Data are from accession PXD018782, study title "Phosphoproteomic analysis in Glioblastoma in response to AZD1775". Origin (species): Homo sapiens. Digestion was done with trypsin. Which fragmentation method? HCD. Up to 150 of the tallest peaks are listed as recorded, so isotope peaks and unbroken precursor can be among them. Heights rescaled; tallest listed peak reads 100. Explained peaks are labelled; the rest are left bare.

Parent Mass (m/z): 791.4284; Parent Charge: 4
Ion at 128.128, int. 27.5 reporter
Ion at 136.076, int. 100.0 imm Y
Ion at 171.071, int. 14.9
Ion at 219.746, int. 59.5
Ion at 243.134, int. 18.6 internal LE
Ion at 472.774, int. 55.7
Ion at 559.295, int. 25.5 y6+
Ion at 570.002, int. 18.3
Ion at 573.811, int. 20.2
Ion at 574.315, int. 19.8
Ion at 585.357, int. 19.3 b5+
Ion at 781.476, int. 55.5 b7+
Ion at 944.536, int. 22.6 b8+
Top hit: (+229.16)-VGAGAPVYMAAVLEYLTAEILELAGNAAR
P(correct): 60%
Other candidates: none of these, probability 40%